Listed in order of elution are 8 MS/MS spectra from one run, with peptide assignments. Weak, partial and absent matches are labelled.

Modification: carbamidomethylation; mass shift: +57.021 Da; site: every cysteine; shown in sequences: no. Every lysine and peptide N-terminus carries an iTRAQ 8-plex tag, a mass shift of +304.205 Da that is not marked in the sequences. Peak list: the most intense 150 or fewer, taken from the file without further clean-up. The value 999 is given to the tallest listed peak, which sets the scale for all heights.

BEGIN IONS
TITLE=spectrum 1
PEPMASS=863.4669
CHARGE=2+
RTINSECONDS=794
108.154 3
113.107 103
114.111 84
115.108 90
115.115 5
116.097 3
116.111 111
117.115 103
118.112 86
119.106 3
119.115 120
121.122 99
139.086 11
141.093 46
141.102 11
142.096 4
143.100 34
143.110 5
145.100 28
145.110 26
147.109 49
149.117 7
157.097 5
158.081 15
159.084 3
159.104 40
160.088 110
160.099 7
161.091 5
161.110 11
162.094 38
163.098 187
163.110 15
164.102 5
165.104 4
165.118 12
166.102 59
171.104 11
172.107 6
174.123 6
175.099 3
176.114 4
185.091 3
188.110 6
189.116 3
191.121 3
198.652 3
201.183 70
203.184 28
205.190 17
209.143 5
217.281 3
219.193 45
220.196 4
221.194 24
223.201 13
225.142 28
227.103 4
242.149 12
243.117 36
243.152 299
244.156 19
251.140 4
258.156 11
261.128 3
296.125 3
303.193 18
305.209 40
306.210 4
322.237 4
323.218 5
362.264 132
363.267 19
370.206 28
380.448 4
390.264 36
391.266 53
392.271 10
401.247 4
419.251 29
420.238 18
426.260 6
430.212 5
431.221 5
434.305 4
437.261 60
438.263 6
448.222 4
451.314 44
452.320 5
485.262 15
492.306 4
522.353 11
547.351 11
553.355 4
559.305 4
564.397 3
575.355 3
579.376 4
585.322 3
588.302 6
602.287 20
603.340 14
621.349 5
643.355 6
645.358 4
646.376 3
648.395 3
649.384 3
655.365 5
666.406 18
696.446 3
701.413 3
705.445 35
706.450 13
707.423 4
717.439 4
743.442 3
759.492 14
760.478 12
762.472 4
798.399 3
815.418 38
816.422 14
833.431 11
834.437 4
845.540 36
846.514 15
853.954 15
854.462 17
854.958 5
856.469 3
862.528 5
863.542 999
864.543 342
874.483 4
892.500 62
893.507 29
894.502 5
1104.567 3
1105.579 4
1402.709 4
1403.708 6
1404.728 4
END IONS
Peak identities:
m/z 451.314: y1
m/z 522.353: y2
m/z 579.376: y3
m/z 666.406: y4
m/z 892.500: y6
m/z 1104.567: y8
m/z 419.251: b1
m/z 621.349: b3
m/z 833.431: b5
m/z 648.395: y4-18
m/z 649.384: y4-17
m/z 874.483: y6-18
m/z 603.340: b3-18
m/z 815.418: b5-18
m/z 391.266: a1
m/z 492.306: a2
m/z 853.954: p-18^2
m/z 854.462: p-17^2
m/z 305.209: whole tag
m/z 113.107: tag reporter
m/z 114.111: tag reporter
m/z 115.108: tag reporter
m/z 115.115: tag reporter
m/z 116.111: tag reporter
m/z 117.115: tag reporter
m/z 118.112: tag reporter
m/z 119.106: tag reporter
m/z 119.115: tag reporter
m/z 121.122: tag reporter
m/z 306.210: whole tag iso1
m/z 392.271: a1 iso1
m/z 452.320: y1 iso1
m/z 816.422: b5-18 iso1
m/z 834.437: b5 iso1
m/z 854.958: p-17^2 iso1
m/z 893.507: y6 iso1
m/z 1105.579: y8 iso1
Assignment: NTTPDPESGAK at M+1
Match confidence: highly likely, 85%
Alternatives: none in contention

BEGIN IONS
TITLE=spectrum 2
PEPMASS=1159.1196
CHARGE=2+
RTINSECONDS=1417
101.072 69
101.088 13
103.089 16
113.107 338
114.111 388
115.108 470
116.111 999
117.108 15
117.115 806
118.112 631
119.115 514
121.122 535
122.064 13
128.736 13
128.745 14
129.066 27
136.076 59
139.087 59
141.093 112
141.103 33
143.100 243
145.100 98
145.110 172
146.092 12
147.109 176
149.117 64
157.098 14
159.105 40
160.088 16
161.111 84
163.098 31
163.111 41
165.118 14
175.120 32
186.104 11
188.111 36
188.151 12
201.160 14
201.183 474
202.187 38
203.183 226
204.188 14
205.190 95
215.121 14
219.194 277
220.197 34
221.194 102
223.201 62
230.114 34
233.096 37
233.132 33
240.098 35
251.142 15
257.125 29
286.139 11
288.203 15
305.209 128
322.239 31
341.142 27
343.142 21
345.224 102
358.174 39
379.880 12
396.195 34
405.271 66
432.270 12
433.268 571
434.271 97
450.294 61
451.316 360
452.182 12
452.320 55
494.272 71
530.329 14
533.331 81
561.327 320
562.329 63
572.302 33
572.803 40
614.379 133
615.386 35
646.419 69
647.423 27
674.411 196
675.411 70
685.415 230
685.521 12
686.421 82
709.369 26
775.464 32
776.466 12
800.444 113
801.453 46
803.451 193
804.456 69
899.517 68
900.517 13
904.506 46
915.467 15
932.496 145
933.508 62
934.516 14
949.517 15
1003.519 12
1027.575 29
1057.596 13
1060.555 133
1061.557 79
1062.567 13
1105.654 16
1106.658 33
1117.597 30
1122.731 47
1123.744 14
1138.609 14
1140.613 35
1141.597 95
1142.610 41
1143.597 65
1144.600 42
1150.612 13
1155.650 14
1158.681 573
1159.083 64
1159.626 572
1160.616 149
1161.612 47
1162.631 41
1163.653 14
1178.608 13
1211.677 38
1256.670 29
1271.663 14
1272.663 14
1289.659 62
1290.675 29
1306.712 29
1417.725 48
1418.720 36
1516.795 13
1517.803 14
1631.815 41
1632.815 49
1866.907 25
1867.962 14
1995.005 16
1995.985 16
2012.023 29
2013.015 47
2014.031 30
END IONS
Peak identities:
m/z 451.316: y1
m/z 614.379: y2
m/z 685.415: y3
m/z 800.444: y4
m/z 899.517: y5
m/z 1027.575: y6
m/z 1256.670: y8
m/z 433.268: b1
m/z 561.327: b2
m/z 674.411: b3
m/z 803.451: b4
m/z 932.496: b5
m/z 1060.555: b6
m/z 1289.659: b8
m/z 1417.725: b9
m/z 1516.795: b10
m/z 1631.815: b11
m/z 1138.609: y7-17
m/z 915.467: b5-17
m/z 1143.597: b7-18
m/z 1271.663: b8-18
m/z 405.271: a1
m/z 533.331: a2
m/z 646.419: a3
m/z 775.464: a4
m/z 904.506: a5
m/z 230.114: int QT
m/z 257.125: int QQ
m/z 286.139: int VDA
m/z 101.072: immonium Q
m/z 136.076: immonium Y
m/z 305.209: whole tag
m/z 113.107: tag reporter
m/z 114.111: tag reporter
m/z 115.108: tag reporter
m/z 116.111: tag reporter
m/z 117.108: tag reporter
m/z 117.115: tag reporter
m/z 118.112: tag reporter
m/z 119.115: tag reporter
m/z 121.122: tag reporter
m/z 434.271: b1 iso1
m/z 452.320: y1 iso1
m/z 562.329: b2 iso1
m/z 615.386: y2 iso1
m/z 647.423: a3 iso1
m/z 675.411: b3 iso1
m/z 686.421: y3 iso1
m/z 776.466: a4 iso1
m/z 801.453: y4 iso1
m/z 804.456: b4 iso1
m/z 900.517: y5 iso1
m/z 933.508: b5 iso1
m/z 934.516: b5 iso2
m/z 1061.557: b6 iso1
m/z 1062.567: b6 iso2
m/z 1144.600: b7-18 iso1
m/z 1272.663: b8-18 iso1
m/z 1418.720: b9 iso1
m/z 1517.803: b10 iso1
m/z 1632.815: b11 iso1
Assignment: QQLEEQTQQVDAYK at M+1
Match confidence: almost certain, 99%
Alternatives: none in contention

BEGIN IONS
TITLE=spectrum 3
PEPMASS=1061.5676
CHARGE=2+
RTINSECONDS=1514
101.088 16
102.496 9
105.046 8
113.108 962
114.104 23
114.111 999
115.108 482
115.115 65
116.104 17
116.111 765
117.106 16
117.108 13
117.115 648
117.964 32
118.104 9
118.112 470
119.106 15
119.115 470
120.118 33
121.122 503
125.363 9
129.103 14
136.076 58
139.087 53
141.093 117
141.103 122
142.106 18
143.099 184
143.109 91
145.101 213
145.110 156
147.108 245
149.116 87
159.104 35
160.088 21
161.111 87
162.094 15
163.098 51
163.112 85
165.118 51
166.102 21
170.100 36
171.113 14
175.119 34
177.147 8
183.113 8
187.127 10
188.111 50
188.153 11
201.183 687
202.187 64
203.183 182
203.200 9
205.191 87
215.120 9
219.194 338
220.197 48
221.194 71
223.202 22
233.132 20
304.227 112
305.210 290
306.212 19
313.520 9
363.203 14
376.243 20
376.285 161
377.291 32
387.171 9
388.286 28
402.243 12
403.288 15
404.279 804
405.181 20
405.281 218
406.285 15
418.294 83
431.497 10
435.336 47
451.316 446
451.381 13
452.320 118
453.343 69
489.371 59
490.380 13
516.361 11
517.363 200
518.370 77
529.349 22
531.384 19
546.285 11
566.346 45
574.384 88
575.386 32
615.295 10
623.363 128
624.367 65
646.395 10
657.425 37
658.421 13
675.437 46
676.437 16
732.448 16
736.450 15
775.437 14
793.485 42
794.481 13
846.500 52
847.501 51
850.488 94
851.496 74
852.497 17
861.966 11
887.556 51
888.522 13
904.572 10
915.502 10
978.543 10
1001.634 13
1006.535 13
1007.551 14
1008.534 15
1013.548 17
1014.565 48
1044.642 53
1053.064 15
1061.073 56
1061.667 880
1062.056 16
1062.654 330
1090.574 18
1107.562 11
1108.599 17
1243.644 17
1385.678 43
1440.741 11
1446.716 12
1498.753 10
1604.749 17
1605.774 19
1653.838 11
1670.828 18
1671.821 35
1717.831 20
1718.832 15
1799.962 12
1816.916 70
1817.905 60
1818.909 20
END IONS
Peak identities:
m/z 451.316: y1
m/z 566.346: y2
m/z 623.363: y3
m/z 736.450: y4
m/z 793.485: y5
m/z 850.488: y6
m/z 1013.548: y7
m/z 404.279: b1
m/z 517.363: b2
m/z 574.384: b3
m/z 675.437: b4
m/z 732.448: b5
m/z 846.500: b6
m/z 1006.535: b7
m/z 1107.562: b8
m/z 657.425: b4-18
m/z 376.285: a1
m/z 489.371: a2
m/z 136.076: immonium Y
m/z 305.210: whole tag
m/z 113.108: tag reporter
m/z 114.104: tag reporter
m/z 114.111: tag reporter
m/z 115.108: tag reporter
m/z 115.115: tag reporter
m/z 116.104: tag reporter
m/z 116.111: tag reporter
m/z 117.106: tag reporter
m/z 117.108: tag reporter
m/z 117.115: tag reporter
m/z 118.104: tag reporter
m/z 118.112: tag reporter
m/z 119.106: tag reporter
m/z 119.115: tag reporter
m/z 120.118: tag reporter
m/z 121.122: tag reporter
m/z 306.212: whole tag iso1
m/z 377.291: a1 iso1
m/z 405.281: b1 iso1
m/z 406.285: b1 iso2
m/z 452.320: y1 iso1
m/z 518.370: b2 iso1
m/z 575.386: b3 iso1
m/z 624.367: y3 iso1
m/z 676.437: b4 iso1
m/z 794.481: y5 iso1
m/z 847.501: b6 iso1
m/z 851.496: y6 iso1
m/z 852.497: y6 iso2
Assignment: VLGTGNCTYGGIGDK at M+2
Match confidence: almost certain, 98%
Alternatives: none in contention

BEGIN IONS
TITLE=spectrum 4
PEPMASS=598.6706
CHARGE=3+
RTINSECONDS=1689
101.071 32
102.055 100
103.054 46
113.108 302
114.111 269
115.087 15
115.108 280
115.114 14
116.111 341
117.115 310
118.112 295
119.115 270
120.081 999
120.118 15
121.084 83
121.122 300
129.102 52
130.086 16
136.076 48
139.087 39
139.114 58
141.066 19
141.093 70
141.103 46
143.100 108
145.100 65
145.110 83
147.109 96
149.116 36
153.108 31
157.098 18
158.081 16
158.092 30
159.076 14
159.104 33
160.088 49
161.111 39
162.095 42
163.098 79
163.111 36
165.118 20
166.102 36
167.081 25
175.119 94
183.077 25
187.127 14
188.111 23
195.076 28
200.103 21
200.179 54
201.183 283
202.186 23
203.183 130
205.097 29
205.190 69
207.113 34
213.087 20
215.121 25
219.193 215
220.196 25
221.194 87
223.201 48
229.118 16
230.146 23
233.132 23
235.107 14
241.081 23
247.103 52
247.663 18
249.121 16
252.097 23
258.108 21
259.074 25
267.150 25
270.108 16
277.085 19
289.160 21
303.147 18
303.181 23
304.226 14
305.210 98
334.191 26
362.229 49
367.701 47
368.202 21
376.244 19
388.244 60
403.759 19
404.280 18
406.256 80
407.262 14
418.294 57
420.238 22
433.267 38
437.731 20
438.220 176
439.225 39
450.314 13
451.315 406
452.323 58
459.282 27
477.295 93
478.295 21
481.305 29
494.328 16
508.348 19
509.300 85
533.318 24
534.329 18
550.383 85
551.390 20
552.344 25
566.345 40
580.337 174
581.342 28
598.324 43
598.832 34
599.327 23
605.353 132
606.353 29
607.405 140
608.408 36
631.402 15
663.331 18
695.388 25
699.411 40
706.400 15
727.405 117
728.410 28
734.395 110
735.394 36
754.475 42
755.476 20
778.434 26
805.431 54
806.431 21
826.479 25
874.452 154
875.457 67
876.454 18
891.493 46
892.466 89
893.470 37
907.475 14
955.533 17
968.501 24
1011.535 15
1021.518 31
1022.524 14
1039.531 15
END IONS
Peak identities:
m/z 451.315: y1
m/z 550.383: y2
m/z 607.405: y3
m/z 754.475: y4
m/z 406.256: b1
m/z 477.295: b2
m/z 605.353: b3
m/z 734.395: b4
m/z 805.431: b5
m/z 892.466: b6
m/z 1039.531: b7
m/z 459.282: b2-18
m/z 874.452: b6-18
m/z 1021.518: b7-18
m/z 706.400: a4
m/z 1011.535: a7
m/z 101.071: immonium Q
m/z 102.055: immonium E
m/z 305.210: whole tag
m/z 113.108: tag reporter
m/z 114.111: tag reporter
m/z 115.108: tag reporter
m/z 115.114: tag reporter
m/z 116.111: tag reporter
m/z 117.115: tag reporter
m/z 118.112: tag reporter
m/z 119.115: tag reporter
m/z 120.118: tag reporter
m/z 121.122: tag reporter
m/z 407.262: b1 iso1
m/z 478.295: b2 iso1
m/z 551.390: y2 iso1
m/z 606.353: b3 iso1
m/z 608.408: y3 iso1
m/z 735.394: b4 iso1
m/z 755.476: y4 iso1
m/z 806.431: b5 iso1
m/z 875.457: b6-18 iso1
m/z 876.454: b6-18 iso2
m/z 893.470: b6 iso1
m/z 1022.524: b7-18 iso1
Assignment: TAQEASFFGVK at M+1
Match confidence: almost certain, 99%
Alternatives: none in contention

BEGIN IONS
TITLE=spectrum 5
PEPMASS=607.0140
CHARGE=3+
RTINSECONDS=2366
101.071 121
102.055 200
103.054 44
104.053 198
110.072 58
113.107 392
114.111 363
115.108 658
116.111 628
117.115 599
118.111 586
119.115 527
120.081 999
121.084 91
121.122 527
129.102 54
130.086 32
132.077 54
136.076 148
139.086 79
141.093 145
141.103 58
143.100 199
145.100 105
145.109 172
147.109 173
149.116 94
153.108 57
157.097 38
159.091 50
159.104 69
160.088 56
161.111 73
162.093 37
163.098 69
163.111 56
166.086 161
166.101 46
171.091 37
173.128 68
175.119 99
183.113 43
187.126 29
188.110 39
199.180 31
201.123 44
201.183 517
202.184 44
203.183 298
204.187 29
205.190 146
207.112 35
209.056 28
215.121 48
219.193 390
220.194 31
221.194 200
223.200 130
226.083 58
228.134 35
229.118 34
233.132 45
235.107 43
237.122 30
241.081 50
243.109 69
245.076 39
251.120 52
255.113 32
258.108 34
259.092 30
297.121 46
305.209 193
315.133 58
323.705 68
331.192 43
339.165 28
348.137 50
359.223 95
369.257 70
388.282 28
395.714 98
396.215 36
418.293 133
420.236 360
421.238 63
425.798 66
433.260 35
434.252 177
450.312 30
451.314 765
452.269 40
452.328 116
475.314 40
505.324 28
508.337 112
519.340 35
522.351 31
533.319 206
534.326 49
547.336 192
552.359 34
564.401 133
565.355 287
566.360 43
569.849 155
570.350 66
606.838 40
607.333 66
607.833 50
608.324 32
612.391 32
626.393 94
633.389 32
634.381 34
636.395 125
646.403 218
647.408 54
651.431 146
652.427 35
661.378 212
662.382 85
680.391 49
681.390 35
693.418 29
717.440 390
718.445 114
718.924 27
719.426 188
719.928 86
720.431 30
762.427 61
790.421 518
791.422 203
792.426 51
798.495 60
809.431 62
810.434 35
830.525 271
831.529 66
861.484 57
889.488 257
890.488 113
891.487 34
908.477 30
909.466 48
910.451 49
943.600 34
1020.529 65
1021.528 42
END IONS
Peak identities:
m/z 451.314: y1
m/z 564.401: y2
m/z 651.431: y3
m/z 798.495: y4
m/z 420.236: b1
m/z 533.319: b2
m/z 661.378: b3
m/z 790.421: b4
m/z 889.488: b5
m/z 1020.529: b6
m/z 505.324: a2
m/z 633.389: a3
m/z 762.427: a4
m/z 101.071: immonium Q
m/z 102.055: immonium E
m/z 104.053: immonium M
m/z 305.209: whole tag
m/z 113.107: tag reporter
m/z 114.111: tag reporter
m/z 115.108: tag reporter
m/z 116.111: tag reporter
m/z 117.115: tag reporter
m/z 118.111: tag reporter
m/z 119.115: tag reporter
m/z 121.122: tag reporter
m/z 421.238: b1 iso1
m/z 534.326: b2 iso1
m/z 662.382: b3 iso1
m/z 791.422: b4 iso1
m/z 792.426: b4 iso2
m/z 890.488: b5 iso1
m/z 891.487: b5 iso2
m/z 1021.528: b6 iso1
Assignment: DLQEVMFSIK at M+1
Match confidence: almost certain, 99%
Alternatives: none in contention

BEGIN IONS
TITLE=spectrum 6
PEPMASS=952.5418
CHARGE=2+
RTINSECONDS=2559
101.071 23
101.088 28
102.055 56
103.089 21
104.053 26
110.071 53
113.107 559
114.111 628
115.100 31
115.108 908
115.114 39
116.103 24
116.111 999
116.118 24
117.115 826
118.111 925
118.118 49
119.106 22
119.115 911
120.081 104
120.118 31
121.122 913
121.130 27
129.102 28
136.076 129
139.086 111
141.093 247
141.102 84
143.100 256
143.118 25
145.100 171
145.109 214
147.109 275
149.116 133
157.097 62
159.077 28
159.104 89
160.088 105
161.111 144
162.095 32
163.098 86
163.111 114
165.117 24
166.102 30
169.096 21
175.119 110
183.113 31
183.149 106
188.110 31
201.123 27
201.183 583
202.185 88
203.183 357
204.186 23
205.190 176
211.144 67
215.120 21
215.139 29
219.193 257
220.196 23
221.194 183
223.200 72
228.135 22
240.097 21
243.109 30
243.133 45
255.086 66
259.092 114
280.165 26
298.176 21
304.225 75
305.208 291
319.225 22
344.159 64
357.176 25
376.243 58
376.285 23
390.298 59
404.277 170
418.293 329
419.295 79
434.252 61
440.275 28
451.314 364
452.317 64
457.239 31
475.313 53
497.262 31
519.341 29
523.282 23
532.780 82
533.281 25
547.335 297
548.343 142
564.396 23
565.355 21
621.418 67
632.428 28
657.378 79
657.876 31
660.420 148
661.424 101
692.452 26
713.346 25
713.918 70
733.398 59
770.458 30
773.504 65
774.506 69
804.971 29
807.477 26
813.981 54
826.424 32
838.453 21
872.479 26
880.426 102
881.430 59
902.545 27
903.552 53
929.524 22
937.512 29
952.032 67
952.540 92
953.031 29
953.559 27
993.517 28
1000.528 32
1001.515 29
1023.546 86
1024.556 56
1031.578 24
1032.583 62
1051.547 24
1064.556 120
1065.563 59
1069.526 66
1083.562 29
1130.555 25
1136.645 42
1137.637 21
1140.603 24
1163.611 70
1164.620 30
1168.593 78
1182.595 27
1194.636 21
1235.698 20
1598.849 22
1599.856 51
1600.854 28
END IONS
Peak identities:
m/z 451.314: y1
m/z 1000.528: y5
m/z 418.293: b1
m/z 547.335: b2
m/z 660.420: b3
m/z 773.504: b4
m/z 902.545: b5
m/z 1031.578: b6
m/z 1194.636: b7
m/z 390.298: a1
m/z 519.341: a2
m/z 632.428: a3
m/z 101.071: immonium Q
m/z 102.055: immonium E
m/z 136.076: immonium Y
m/z 305.208: whole tag
m/z 113.107: tag reporter
m/z 114.111: tag reporter
m/z 115.108: tag reporter
m/z 115.114: tag reporter
m/z 116.103: tag reporter
m/z 116.111: tag reporter
m/z 116.118: tag reporter
m/z 117.115: tag reporter
m/z 118.111: tag reporter
m/z 118.118: tag reporter
m/z 119.106: tag reporter
m/z 119.115: tag reporter
m/z 120.118: tag reporter
m/z 121.122: tag reporter
m/z 419.295: b1 iso1
m/z 452.317: y1 iso1
m/z 548.343: b2 iso1
m/z 661.424: b3 iso1
m/z 774.506: b4 iso1
m/z 903.552: b5 iso1
m/z 1032.583: b6 iso1
Assignment: LELLEEYEQK at M+2
Match confidence: highly likely, 95%
Alternatives: LELLEEYEQ[Deamidated]K at M+1, less likely, 5%

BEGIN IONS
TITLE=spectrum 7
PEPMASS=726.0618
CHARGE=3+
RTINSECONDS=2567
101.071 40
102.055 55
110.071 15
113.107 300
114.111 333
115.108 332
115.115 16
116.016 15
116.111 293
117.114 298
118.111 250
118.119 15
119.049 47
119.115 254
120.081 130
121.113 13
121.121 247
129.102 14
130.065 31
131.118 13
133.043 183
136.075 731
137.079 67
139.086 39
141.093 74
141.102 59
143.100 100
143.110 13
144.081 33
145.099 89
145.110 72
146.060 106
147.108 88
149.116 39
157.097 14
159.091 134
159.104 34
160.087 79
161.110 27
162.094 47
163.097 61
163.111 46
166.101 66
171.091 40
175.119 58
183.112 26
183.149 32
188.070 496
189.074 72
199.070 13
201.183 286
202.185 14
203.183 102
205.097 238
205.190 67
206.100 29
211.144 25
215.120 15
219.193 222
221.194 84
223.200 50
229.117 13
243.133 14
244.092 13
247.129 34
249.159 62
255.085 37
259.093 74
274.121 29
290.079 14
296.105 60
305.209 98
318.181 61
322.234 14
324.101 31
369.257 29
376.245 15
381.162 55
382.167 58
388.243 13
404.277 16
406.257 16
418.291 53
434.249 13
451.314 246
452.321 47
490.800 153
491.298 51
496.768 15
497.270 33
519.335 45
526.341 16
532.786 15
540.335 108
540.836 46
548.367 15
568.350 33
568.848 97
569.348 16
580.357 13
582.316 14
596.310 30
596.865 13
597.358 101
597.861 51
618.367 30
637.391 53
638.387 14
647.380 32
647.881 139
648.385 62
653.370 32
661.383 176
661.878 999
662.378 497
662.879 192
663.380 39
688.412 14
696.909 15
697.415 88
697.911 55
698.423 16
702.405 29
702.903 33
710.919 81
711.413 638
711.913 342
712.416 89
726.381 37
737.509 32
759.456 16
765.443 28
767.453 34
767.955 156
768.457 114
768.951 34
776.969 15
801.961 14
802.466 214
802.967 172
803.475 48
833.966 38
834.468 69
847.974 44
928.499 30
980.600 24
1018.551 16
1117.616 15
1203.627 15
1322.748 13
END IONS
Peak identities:
m/z 205.097: y1
m/z 318.181: y2
m/z 737.509: b1
m/z 369.257: b1^2
m/z 980.600: b3
m/z 490.800: b3^2
m/z 540.335: b4^2
m/z 568.848: b5^2
m/z 597.358: b6^2
m/z 1322.748: b7
m/z 661.878: b7^2
m/z 711.413: b8^2
m/z 767.955: b9^2
m/z 847.974: b10^2
m/z 653.370: b7-17^2
m/z 702.405: b8-18^2
m/z 702.903: b8-17^2
m/z 129.102: int VG-28
m/z 157.097: int VG
m/z 229.117: int EV
m/z 244.092: int QN[Deamidated]
m/z 274.121: int LC
m/z 296.105: int CY-28
m/z 324.101: int CY
m/z 101.071: immonium Q
m/z 102.055: immonium E
m/z 133.043: immonium C(cam)
m/z 136.075: immonium Y
m/z 159.091: immonium W
m/z 305.209: whole tag
m/z 113.107: tag reporter
m/z 114.111: tag reporter
m/z 115.108: tag reporter
m/z 115.115: tag reporter
m/z 116.111: tag reporter
m/z 117.114: tag reporter
m/z 118.111: tag reporter
m/z 118.119: tag reporter
m/z 119.115: tag reporter
m/z 121.113: tag reporter
m/z 121.121: tag reporter
m/z 137.079: immonium Y iso1
m/z 206.100: y1 iso1
m/z 491.298: b3^2 iso1
m/z 540.836: b4^2 iso1
m/z 569.348: b5^2 iso1
m/z 597.861: b6^2 iso1
m/z 662.378: b7^2 iso1
m/z 662.879: b7^2 iso2
m/z 663.380: b7^2 iso3
m/z 711.913: b8^2 iso1
m/z 712.416: b8^2 iso2
m/z 768.457: b9^2 iso1
Assignment: KQN[Deamidated]VGGEVLCYIW at M+1
Match confidence: about even, 50%
Alternatives: KQ[Deamidated]NVGGEVLCYIW at M+1, less likely, 15%

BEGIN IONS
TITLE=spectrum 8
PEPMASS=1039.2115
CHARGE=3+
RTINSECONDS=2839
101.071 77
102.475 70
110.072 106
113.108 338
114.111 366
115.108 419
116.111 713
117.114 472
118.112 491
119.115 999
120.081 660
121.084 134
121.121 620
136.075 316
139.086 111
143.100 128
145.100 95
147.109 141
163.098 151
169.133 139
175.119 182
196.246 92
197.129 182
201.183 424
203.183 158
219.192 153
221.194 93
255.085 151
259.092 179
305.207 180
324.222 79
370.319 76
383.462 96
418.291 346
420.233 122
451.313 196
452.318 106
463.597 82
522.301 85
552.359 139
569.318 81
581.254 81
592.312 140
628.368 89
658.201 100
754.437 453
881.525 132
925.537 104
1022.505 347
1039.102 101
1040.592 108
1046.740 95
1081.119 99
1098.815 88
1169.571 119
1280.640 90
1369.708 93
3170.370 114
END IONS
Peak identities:
m/z 451.313: y1
m/z 552.359: y2
m/z 754.437: y4
m/z 420.233: b1
m/z 592.312: b3
m/z 1022.505: b7
m/z 1169.571: b8
m/z 1369.708: y10-18
m/z 101.071: immonium Q
m/z 136.075: immonium Y
m/z 305.207: whole tag
m/z 113.108: tag reporter
m/z 114.111: tag reporter
m/z 115.108: tag reporter
m/z 116.111: tag reporter
m/z 117.114: tag reporter
m/z 118.112: tag reporter
m/z 119.115: tag reporter
m/z 121.121: tag reporter
m/z 452.318: y1 iso1
Assignment: DTALGMEFITPVFYDGQGIMATK at M+2
Match confidence: highly likely, 90%
Alternatives: none in contention

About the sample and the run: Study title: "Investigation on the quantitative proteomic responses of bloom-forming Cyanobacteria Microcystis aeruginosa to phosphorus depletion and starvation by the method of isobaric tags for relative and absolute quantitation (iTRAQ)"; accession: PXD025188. The sample under study is from Microcystis aeruginosa. The study asks how phosphorus limitation changes the proteome of the bloom-forming cyanobacterium Microcystis aeruginosa FACHB-905 and its microcystin production. Cultures were grown for 7 days at 5.4, 0.054 or 0 mg/L phosphorus, and biological replicates were combined in one 8-plex iTRAQ experiment. The runs are the 15 SCX fractions of that single labelled mixture. Recorded for this sample: strain: FACHB-905; material: cells; medium: BG-11 with varied phosphorus; time: 7 days; mixed conditions: phosphorus 5.4 mg/L (2 replicates), 0.054 mg/L (3 replicates), 0 mg/L (3 replicates); fraction: SCX fraction 6. The peptides come from proteins digested with trypsin. Acquisition: HCD on Q Exactive HF.